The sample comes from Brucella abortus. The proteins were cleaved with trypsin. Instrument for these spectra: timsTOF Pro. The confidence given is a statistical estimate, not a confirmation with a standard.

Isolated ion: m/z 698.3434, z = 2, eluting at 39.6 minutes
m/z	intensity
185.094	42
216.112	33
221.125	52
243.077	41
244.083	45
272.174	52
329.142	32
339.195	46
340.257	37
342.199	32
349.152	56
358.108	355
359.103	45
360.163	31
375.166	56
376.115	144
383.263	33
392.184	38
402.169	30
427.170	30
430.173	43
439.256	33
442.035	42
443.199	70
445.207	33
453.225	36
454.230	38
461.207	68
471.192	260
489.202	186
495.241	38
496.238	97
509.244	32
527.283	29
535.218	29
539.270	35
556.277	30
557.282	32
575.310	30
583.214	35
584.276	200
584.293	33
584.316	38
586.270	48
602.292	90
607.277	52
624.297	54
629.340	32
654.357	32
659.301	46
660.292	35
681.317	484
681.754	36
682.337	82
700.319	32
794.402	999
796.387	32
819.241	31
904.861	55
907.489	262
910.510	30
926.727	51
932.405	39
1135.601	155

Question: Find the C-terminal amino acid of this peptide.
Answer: K (lysine).

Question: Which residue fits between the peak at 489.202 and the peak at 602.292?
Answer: Spacing 113.090 -> leucine or isoleucine (L/I), residue mass 113.084.

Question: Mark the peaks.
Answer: 243.077 -> b(2)-H2O, 340.257 -> int. LIL, 342.199 -> int. DLI, 349.152 -> int. GQY, 358.108 -> b(3)-H2O, 376.115 -> b(3), 461.207 -> a(4), 471.192 -> b(4)-H2O, 489.202 -> b(4), 496.238 -> y(4), 584.276 -> b(5)-H2O, 602.292 -> b(5), 607.277 -> y(5)-NH3, 624.297 -> y(5), 681.317 -> y(6), 794.402 -> y(7), 907.489 -> y(8), 1135.601 -> y(10)

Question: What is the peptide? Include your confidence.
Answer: EMDLILGQYADK 99%

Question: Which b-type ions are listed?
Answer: b3, b4 and b5.

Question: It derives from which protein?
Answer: FAD assembly factor SdhE (BruAb2_0644, Q577X9), residues 29 to 40.

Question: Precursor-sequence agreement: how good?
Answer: Compared with the calculated m/z (698.3449), the error amounts to -2.1 ppm.

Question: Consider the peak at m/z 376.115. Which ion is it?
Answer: Peak m/z 376.115 -> b(3): the first 3 residues (EMD), charge 1+.